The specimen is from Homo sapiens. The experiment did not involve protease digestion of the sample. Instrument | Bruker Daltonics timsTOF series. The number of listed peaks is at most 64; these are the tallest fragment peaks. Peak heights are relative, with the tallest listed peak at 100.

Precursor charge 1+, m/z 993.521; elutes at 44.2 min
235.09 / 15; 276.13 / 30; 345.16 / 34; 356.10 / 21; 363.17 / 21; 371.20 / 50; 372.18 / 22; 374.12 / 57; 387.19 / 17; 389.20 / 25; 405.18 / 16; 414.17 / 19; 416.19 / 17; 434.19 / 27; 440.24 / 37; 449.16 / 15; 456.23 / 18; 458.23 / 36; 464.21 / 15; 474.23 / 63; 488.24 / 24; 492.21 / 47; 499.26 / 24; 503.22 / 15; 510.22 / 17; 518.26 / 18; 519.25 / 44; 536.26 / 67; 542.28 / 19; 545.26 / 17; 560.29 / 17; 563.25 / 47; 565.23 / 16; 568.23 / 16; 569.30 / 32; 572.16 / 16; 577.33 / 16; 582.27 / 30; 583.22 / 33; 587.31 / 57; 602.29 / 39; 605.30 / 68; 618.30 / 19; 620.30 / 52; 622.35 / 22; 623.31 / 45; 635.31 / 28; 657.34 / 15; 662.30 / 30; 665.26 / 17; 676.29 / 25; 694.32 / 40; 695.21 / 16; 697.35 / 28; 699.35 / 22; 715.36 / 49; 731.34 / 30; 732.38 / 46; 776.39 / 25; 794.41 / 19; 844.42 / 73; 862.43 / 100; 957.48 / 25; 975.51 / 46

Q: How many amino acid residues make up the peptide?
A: Number of residues: 9.

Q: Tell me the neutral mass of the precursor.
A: Neutral mass: 992.514 Da; formula: (m/z − 1.00728) × 1.

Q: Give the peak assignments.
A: 389.20 (y(3)) | 434.19 (internal ASFQ) | 440.24 (b(5)-H2O) | 518.26 (y(4)-H2O) | 519.25 (y(4)-NH3) | 536.26 (y(4)) | 587.31 (b(6)-H2O) | 605.30 (y(5)-H2O) | 623.31 (y(5)) | 676.29 (y(6)-H2O) | 694.32 (y(6)) | 715.36 (b(7)-H2O) | 776.39 (y(7)-NH3) | 844.42 (b(8)-H2O) | 862.43 (b(8)) | 975.51 (parent-H2O)

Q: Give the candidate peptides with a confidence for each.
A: ISVASFQEL
Confidence: 0.99

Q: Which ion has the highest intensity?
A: You are looking at b(8) at m/z 862.43, which corresponds to the first 8 residues (ISVASFQE), charge 1+.

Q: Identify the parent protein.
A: Max-like protein X (MLX, Q9UH92), residues 257 to 265.

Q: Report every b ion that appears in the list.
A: b8.

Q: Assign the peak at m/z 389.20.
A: The annotation at m/z 389.20 is y(3), which stands for the last 3 residues (QEL), charge 1+.